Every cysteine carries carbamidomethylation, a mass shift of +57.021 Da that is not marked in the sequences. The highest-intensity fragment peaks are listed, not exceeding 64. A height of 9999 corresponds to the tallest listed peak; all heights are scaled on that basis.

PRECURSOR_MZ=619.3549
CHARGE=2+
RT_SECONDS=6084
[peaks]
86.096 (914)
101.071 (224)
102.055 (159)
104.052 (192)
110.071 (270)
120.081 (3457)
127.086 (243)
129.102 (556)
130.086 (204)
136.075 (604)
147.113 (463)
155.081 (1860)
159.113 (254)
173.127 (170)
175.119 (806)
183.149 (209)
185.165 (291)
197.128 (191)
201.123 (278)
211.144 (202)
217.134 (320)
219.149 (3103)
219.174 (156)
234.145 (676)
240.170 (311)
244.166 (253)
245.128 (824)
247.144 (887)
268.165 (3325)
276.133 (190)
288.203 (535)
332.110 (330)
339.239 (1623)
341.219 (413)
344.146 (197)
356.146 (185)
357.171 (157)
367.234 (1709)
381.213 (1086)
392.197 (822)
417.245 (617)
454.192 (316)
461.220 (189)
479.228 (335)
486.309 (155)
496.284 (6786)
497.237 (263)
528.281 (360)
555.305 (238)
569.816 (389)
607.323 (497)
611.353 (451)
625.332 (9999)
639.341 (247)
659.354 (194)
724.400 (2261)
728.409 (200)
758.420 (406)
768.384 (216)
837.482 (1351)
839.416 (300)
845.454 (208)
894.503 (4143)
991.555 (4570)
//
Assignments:
- 86.096: imm. L/I
- 120.081: imm. F
- 127.086: int(PG-CO)
- 129.102: y1-H2O
- 130.086: y1-NH3
- 147.113: y1
- 155.081: int(PG)
- 197.128: int(VP)
- 217.134: int(FP-CO)
- 219.149: a2
- 234.145: y2
- 245.128: int(FP)
- 247.144: b2
- 268.165: int(PGL)
- 367.234: int(PGLV)
- 381.213: y3
- 392.197: int(PFF)
- 479.228: int(PFFS)
- 496.284: y9(2+)
- 528.281: y4
- 569.816: y10(2+)
- 607.323: y5-H2O
- 611.353: int(PGLVPF)
- 625.332: y5
- 724.400: y6
- 837.482: y7
- 894.503: y8
- 991.555: y9
Best candidate: VFPGLVPFFSK
Confidence: 99%
Modifications: none
Theoretical neutral mass: 1236.6907 Da
Precursor error: +3.7 ppm
Cleavages seen: 10 of 10
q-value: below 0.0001
Precursor neutral mass: 1236.695 Da

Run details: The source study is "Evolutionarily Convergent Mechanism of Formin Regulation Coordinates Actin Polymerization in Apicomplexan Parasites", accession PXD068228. Material from Toxoplasma gondii ME49 was analysed. Recorded for this sample: strain: ME49; extract: in-gel tryptic digest. Protein digestion was performed with trypsin. Instrument for these spectra: Orbitrap Eclipse.